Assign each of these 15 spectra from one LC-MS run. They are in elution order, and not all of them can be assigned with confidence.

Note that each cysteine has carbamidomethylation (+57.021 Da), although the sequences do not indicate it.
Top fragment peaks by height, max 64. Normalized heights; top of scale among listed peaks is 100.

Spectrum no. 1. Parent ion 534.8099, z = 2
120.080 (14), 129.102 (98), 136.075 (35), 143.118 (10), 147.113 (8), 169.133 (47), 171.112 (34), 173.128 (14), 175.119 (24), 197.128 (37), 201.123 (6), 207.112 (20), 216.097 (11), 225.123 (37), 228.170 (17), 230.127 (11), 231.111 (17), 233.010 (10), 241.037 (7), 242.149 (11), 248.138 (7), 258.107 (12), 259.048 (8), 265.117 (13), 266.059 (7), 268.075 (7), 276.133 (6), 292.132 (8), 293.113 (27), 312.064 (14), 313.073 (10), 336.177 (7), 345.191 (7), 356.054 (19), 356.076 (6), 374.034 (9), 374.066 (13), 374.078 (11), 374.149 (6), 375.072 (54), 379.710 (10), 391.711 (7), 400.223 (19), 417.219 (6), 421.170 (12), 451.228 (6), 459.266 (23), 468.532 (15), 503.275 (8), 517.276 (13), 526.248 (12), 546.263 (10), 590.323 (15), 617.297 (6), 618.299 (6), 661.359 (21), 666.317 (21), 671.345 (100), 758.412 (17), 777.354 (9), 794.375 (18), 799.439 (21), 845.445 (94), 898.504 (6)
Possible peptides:
1) VAVKPDGVQR - secure, 99%
Modified residues: none
Calculated monoisotopic mass: 1067.6087 Da
Peak identities:
y6: 671.345
b2: 171.112
y1: 175.119
y4: 459.266
y7: 799.439
y7(2+): 400.223
a2: 143.118
y7-NH3(2+): 391.711
y6(2+): 336.177
y8: 898.504

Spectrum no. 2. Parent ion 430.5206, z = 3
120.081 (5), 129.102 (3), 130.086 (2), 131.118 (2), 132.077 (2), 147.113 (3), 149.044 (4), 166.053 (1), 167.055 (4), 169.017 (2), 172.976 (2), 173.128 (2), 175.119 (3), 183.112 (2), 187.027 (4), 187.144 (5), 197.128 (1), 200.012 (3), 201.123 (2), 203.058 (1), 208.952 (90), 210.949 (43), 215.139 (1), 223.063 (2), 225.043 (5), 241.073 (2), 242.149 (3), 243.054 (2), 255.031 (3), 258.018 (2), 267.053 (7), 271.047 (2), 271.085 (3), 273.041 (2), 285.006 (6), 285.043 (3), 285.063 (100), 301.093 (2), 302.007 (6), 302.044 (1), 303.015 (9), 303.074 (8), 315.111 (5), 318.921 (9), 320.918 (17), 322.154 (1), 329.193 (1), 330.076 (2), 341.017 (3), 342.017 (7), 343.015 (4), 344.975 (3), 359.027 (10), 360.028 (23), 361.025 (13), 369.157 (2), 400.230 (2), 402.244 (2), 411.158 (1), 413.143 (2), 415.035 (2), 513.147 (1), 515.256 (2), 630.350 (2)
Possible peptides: none found

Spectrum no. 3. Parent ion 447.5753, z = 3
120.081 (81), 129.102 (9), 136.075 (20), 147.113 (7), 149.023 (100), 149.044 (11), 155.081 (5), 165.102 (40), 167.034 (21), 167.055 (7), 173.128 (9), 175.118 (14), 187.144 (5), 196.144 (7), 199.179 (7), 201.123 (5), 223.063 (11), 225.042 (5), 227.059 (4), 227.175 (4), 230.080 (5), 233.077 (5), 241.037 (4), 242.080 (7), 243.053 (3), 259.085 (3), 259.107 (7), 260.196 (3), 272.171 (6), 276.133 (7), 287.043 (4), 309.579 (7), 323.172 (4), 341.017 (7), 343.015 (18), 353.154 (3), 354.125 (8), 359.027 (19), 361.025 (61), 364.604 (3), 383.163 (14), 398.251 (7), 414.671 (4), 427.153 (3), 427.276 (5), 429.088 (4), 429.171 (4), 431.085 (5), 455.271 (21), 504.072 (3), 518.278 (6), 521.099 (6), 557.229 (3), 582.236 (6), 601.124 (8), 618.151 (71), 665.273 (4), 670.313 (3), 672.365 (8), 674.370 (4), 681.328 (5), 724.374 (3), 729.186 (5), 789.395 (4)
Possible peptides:
1) RLGAGPDGVEEIK - probable, 90%
Modified residues: none
Calculated monoisotopic mass: 1339.7096 Da
Peak identities:
b5: 455.271
y1-H2O: 129.102
b4: 398.251
y1: 147.113
y4: 518.278
a5: 427.276
y6: 674.370
y7: 789.395
y2: 260.196
b8: 724.374

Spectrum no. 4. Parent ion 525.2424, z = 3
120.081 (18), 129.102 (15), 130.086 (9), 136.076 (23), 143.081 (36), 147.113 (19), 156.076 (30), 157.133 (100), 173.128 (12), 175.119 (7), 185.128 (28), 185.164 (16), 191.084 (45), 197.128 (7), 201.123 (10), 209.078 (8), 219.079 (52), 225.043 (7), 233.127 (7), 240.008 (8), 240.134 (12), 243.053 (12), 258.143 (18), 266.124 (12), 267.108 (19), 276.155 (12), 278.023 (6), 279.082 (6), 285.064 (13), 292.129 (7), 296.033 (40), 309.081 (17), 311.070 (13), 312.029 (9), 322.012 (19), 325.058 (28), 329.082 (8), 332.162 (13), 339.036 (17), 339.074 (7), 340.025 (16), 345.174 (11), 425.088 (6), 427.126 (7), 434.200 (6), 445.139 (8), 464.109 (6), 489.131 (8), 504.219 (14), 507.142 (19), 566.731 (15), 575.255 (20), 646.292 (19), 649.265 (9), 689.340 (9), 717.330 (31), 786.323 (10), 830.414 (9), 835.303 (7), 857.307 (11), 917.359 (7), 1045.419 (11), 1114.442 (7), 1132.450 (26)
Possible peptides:
1) AIGSISGAMHEEDEK - secure, 99%
Modified residues: none
Calculated monoisotopic mass: 1572.7090 Da
Peak identities:
a2: 157.133
b2: 185.128
y10: 1132.450
y1: 147.113
y2-H2O: 258.143
y10(2+): 566.731
y1-H2O: 129.102
y2: 276.155
internal GSIS: 345.174
y9: 1045.419
y6: 786.323
y1-NH3: 130.086
y5: 649.265
y10-H2O: 1114.442
y7: 917.359

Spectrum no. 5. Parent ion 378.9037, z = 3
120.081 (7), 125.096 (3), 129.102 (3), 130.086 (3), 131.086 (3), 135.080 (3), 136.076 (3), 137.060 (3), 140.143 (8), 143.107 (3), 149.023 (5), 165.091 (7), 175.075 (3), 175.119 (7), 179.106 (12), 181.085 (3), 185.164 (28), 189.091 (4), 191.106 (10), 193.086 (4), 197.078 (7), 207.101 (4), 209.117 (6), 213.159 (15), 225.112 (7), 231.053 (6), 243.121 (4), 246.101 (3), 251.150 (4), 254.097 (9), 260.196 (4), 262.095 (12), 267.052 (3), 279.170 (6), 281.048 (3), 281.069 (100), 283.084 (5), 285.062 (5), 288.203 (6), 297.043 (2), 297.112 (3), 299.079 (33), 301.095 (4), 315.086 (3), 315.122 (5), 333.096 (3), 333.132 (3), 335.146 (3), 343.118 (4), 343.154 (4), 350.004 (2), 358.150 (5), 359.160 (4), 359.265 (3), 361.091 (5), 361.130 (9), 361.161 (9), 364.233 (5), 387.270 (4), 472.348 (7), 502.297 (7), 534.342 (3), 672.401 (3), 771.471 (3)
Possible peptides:
1) ILHVAVDVIR - probable, 90%
Modified residues: none
Calculated monoisotopic mass: 1133.6921 Da
Peak identities:
y4: 502.297
y1: 175.119
y2: 288.203
b3: 364.233
y3: 387.270
y6: 672.401
y7: 771.471
b5: 534.342

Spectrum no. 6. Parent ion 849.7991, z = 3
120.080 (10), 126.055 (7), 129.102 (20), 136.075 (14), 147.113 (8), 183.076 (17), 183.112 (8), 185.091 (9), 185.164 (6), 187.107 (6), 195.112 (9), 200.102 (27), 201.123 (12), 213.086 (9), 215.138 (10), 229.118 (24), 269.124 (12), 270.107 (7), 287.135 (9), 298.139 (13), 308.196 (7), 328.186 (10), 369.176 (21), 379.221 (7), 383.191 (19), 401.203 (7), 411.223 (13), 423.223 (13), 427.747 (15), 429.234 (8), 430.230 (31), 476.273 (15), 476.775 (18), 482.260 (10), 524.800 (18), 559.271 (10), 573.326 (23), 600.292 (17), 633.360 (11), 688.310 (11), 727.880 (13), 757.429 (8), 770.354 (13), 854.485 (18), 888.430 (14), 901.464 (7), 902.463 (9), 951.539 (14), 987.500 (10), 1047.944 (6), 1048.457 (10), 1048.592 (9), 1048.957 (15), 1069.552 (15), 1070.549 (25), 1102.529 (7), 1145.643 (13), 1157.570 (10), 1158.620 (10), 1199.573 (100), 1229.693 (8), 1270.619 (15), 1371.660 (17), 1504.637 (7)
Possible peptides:
1) AAPPLPTQLQQQQPPPPPPPPPPR via the M+1 peak - probable, 85%
Modified residues: none
Calculated monoisotopic mass: 2545.3805 Da
Peak identities:
y11(2+): 573.326
y9(2+) 13C: 476.775
y10(2+): 524.800
y8: 854.485
y9(2+): 476.273
y8(2+): 427.747
y9: 951.539
y10: 1048.592
y7: 757.429
y7(2+): 379.221

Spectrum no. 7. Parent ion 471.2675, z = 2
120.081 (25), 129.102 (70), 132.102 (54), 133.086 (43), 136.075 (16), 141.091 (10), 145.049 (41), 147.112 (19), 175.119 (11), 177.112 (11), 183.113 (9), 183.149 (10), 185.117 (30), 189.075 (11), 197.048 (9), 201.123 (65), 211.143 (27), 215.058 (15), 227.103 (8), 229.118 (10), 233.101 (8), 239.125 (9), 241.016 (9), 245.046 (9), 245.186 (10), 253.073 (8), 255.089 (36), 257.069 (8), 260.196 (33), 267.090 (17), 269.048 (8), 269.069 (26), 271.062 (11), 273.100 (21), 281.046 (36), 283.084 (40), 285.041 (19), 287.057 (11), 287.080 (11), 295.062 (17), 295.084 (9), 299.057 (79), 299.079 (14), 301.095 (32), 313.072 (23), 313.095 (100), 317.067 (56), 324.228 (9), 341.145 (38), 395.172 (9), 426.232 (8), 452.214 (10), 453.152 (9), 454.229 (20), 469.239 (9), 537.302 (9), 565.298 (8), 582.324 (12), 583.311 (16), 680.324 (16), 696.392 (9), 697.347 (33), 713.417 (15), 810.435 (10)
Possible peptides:
1) DLKPENIL - outside chance, 25%
2) DLKPENLL - outside chance, 25%
3) DLKPENLI - outside chance, 25%
4) DIKPENIL - outside chance, 5%
I/L variants: identical fragment masses.
Peak identities (top candidate):
a2: 201.123
y1: 132.102
b6: 697.347
b5: 583.311
b6-NH3: 680.324
y6: 713.417
y2: 245.186
b2: 229.118
b7: 810.435
y6-NH3: 696.392
b5-H2O: 565.298

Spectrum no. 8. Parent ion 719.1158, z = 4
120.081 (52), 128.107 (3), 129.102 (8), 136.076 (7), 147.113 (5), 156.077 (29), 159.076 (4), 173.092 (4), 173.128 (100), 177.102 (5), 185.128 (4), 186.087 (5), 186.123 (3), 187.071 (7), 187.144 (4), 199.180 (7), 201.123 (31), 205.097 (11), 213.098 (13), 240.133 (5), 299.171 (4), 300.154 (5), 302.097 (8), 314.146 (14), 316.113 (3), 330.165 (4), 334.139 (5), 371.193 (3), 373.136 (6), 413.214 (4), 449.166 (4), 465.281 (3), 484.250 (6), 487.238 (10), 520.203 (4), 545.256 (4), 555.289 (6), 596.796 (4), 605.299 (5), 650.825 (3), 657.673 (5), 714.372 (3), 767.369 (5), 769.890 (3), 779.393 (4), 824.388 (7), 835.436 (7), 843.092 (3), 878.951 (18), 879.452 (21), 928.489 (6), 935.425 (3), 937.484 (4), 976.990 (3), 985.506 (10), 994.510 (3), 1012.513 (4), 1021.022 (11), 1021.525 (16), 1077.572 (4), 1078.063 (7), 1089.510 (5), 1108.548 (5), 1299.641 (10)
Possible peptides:
1) SIFGEDALANVSIEKPIHQGPDAAVTGH - secure, 99%
Modified residues: none
Calculated monoisotopic mass: 2872.4355 Da
Peak identities:
a2: 173.128
immonium F: 120.081
b2: 201.123
y1: 156.077
y17(2+) 13C: 879.452
y17(2+): 878.951
y20(2+) 13C: 1021.525
y3: 314.146
y2: 213.098
internal FG: 205.097
y20(2+): 1021.022
y13: 1299.641
y19(2+): 985.506
internal GED: 302.097
y9: 824.388
internal GE: 187.071
y16(2+): 835.436
y18(2+): 928.489
internal GEDA: 373.136
y5: 484.250
y6: 555.289
internal FGE: 334.139
internal FG-CO: 177.102
y11: 1089.510
y8: 767.369
internal AN: 186.087
internal DAL: 300.154
y20-NH3(2+): 1012.513
internal AL: 185.128
b15-NH3(2+): 779.393
y11(2+): 545.256
internal SIE: 330.165
y4: 413.214
internal TG: 159.076
internal LAN: 299.171
internal FGED: 449.166
y21(2+): 1077.572
y15-H2O(2+): 769.890
internal EDA: 316.113
y10-NH3: 935.425
internal DALA: 371.193
y14(2+): 714.372
y19-NH3(2+): 976.990

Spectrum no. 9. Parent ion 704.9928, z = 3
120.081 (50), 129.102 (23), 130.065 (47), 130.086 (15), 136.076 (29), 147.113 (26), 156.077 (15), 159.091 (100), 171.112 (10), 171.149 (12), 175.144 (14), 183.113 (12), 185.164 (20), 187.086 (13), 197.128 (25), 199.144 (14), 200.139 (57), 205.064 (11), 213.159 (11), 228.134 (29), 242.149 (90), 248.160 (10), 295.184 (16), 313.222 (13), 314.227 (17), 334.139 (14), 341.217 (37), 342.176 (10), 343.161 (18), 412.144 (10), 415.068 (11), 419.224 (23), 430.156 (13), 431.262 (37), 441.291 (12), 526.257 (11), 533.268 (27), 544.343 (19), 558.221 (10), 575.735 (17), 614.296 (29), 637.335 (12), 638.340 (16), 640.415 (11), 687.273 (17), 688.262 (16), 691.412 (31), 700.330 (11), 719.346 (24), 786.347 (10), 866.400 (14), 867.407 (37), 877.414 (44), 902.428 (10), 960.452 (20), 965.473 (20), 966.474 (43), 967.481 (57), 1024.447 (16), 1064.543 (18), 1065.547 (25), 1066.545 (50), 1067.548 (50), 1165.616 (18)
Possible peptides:
1) LGNGQFGEVWM(ox)GTWNGNTK via the M+1 peak - secure, 98%
Modified residues: oxidation on M11
Calculated monoisotopic mass: 2110.9531 Da
Peak identities:
immonium W: 159.091
immonium F: 120.081
y8: 877.414
y5: 533.268
y1: 147.113
y6: 719.346
y4: 419.224
y1-H2O: 129.102
y9-CH4SO: 960.452
y9: 1024.447
y1-NH3: 130.086
internal FGE: 334.139
b9: 902.428
b8-NH3: 786.347
b2: 171.112
y2: 248.160
b4: 342.176

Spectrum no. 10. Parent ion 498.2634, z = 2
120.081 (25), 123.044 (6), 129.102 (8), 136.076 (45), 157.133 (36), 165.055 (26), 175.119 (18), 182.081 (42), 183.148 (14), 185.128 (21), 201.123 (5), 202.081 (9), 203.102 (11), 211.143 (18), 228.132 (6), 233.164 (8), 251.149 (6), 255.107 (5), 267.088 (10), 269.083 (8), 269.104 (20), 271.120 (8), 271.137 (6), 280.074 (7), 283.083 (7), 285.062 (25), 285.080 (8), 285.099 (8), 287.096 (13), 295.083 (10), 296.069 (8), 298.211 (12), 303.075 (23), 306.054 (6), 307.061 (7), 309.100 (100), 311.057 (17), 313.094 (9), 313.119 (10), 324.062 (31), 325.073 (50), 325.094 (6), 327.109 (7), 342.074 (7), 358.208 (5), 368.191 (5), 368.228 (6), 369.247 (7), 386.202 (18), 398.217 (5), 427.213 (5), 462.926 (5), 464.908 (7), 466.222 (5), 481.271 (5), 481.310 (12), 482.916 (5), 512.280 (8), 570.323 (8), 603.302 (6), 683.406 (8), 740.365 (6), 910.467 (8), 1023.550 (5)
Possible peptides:
1) AIIASNIMY - secure, 99%
Modified residues: none
Calculated monoisotopic mass: 994.5158 Da
Peak identities:
immonium Y: 136.076
y1: 182.081
a2: 157.133
b2: 185.128
internal IASN: 386.202
b3: 298.211
y2: 313.119
b6: 570.323
b7: 683.406
b4: 369.247

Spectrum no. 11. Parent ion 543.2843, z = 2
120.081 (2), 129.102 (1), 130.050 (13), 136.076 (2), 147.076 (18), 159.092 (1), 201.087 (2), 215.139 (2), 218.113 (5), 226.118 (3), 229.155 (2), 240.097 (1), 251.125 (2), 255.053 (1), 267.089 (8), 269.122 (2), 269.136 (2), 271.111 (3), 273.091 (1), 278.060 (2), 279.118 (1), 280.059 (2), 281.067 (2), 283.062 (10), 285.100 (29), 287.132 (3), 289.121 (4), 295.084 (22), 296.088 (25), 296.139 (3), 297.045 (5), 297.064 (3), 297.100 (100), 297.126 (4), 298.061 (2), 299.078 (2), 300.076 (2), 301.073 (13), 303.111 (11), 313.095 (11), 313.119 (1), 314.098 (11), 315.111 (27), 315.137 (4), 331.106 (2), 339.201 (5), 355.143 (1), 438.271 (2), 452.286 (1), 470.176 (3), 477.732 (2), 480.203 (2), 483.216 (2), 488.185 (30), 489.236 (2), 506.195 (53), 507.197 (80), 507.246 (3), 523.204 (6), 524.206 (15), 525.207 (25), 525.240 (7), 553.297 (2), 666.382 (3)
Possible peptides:
1) LPQLVDMAAQ - favoured, 75%
Peak identities:
y1: 147.076
y1-NH3: 130.050
y2: 218.113
b3: 339.201
b6: 666.382
y2-NH3: 201.087
b4: 452.286

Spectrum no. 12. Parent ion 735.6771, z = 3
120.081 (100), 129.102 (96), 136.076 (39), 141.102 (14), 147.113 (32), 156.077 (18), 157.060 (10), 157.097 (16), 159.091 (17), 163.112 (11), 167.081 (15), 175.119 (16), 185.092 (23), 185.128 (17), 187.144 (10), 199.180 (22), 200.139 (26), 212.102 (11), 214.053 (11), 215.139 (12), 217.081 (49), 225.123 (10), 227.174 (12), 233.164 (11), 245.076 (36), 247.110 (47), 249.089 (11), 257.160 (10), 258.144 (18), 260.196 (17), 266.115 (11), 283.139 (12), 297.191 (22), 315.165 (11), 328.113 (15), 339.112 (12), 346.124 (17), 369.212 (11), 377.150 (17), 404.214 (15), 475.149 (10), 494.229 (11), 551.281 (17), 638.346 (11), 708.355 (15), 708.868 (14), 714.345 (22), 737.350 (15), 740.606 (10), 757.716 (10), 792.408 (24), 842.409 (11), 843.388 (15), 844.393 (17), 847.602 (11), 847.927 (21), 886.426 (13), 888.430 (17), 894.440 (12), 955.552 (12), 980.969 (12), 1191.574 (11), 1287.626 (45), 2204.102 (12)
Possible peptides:
1) DETM(ox)QPAKPSFLEYFEQK via the M+1 peak - probable, 95%
Modified residues: oxidation on M4
Calculated monoisotopic mass: 2203.0143 Da
Peak identities:
immonium F: 120.081
y1-H2O: 129.102
a2: 217.081
y10: 1287.626
immonium Y: 136.076
b2: 245.076
y1: 147.113
y13(2+): 792.408
internal PAK: 297.191
y5: 714.345
y14-NH3(2+): 847.927
y2-NH3: 258.144
b3: 346.124
internal TM(ox)Q: 377.150
y4: 551.281
y6 13C: 844.393
b3-H2O: 328.113
y6: 843.388
internal PSFLEY: 737.350
y3: 404.214
y2-H2O: 257.160
b4-H2O: 475.149

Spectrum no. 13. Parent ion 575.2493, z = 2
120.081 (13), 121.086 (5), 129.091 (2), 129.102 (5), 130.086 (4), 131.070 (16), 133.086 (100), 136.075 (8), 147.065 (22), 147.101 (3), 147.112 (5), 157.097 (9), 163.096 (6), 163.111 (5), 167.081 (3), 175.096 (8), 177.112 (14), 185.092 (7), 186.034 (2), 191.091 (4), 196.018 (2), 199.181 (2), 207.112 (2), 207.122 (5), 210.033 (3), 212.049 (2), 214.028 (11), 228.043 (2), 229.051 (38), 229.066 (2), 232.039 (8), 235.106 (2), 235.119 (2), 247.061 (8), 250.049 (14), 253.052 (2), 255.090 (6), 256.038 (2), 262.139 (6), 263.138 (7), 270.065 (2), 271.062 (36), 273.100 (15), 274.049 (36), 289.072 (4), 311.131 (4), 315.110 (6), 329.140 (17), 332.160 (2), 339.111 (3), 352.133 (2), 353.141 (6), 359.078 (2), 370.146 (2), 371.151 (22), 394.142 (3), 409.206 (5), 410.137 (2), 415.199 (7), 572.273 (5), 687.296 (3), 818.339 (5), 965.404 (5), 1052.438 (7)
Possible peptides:
1) PSFMDYFDK - secure, 99%
Modified residues: none
Calculated monoisotopic mass: 1148.4848 Da
Peak identities:
immonium F: 120.081
a2: 157.097
immonium Y: 136.075
b2: 185.092
y8: 1052.438
y2: 262.139
y7: 965.404
y1: 147.112
y3: 409.206
y1-H2O: 129.102
y4: 572.273
y6: 818.339
y1-NH3: 130.086
b2-H2O: 167.081
y5: 687.296
b3: 332.160

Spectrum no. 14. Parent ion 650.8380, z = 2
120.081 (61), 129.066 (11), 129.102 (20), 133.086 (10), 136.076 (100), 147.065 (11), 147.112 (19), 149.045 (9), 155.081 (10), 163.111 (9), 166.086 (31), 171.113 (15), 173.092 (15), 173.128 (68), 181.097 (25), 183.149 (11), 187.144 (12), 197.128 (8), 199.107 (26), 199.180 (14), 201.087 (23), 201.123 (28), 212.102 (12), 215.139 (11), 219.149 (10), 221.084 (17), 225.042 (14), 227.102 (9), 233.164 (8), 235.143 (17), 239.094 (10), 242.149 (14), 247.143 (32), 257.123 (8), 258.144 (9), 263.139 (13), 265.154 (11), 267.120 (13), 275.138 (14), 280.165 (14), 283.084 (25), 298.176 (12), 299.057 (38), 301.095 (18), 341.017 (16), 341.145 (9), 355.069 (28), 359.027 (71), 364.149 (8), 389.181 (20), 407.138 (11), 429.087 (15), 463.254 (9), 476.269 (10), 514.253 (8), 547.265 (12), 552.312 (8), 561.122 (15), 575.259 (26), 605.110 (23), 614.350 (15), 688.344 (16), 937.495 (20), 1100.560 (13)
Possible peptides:
1) SLYSNFLDTLK - uncertain, 55%
Peak identities:
immonium Y: 136.076
a2: 173.128
immonium F: 120.081
b2: 201.123
y1-H2O: 129.102
y8: 937.495
y1: 147.112
y9: 1100.560
y4: 476.269

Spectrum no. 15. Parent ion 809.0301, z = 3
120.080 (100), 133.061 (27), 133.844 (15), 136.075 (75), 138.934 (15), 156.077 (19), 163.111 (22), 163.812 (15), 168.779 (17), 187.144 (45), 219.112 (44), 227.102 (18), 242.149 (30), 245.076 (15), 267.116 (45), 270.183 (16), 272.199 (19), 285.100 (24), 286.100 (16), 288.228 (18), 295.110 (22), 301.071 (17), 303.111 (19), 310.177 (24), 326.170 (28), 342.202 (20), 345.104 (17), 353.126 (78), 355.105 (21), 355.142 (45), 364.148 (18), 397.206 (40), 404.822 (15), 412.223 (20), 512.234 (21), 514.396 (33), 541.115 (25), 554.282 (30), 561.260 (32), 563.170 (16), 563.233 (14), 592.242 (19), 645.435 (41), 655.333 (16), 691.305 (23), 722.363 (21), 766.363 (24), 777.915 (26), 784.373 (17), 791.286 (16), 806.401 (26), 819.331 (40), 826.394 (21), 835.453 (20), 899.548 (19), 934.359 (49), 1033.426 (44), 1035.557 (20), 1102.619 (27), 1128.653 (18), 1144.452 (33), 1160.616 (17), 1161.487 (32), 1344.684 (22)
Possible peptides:
1) YMAPEVLDETIQVDCFDSYK via the M+2 peak - secure, 99%
Modified residues: only the fixed ones
Calculated monoisotopic mass: 2422.0709 Da
Peak identities:
immonium F: 120.080
immonium Y: 136.075
y7: 934.359
a2: 267.116
y8: 1033.426
y3: 397.206
y6: 819.331
y9-NH3: 1144.452
y9: 1161.487
internal PEVLD: 554.282
internal PEV: 326.170
y2: 310.177
b6: 691.305
b2: 295.110
y4: 512.234
internal EVL: 342.202
b5: 592.242

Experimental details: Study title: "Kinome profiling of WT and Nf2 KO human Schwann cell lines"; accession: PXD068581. The biological source of the sample is Homo sapiens. Sample conditions: strain: hTERT ipn02.3 2lambda Schwann cell line; material: cultured Schwann cells; genotype: NF2 knockout; clone: NF2 knockout clone 3; medium: DMEM with 10% fetal bovine serum; extract: multiplexed kinase inhibitor bead (MIB) enrichment. Peptides were generated by digestion with trypsin. MS instrument: Q Exactive HF | fragmentation: HCD.